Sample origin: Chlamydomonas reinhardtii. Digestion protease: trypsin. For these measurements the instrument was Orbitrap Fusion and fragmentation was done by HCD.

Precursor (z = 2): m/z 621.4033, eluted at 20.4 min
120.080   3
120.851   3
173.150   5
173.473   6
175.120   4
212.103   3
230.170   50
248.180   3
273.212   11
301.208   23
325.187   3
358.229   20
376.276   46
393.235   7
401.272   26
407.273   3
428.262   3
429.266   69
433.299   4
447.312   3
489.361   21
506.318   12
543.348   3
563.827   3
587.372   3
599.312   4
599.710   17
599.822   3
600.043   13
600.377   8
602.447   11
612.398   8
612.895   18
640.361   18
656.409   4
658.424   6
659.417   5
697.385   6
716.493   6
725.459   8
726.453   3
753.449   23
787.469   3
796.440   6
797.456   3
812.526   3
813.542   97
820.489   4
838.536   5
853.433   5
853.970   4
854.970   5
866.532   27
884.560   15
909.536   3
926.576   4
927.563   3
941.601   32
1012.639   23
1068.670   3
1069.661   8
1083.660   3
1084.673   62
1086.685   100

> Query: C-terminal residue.
Lysine, K.

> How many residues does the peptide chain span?
Peptide length = 8 residues.

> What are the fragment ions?
212.103 int. PN; 230.170 intact tag; 273.212 a1; 301.208 b1; 325.187 int. PNL; 358.229 b2; 376.276 y1; 401.272 a3; 407.273 y5++; 429.266 b3; 489.361 y2; 602.447 y3; 612.398 p-H2O++; 612.895 p-NH3++; 640.361 b5; 716.493 y4; 753.449 b6; 813.542 y5; 838.536 a7; 866.532 b7; 941.601 y7

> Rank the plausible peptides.
  [+229.1629]-AGAPNLLK[+229.1629], very high, 99%

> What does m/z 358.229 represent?
Identity of m/z 358.229: b2 - the first 2 residues (AG), charge 1+.

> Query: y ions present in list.
y1, y2, y3, y4, y5 and y7.

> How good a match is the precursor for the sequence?
Taking 621.4027 as the calculated m/z, the error equals +0.9 ppm.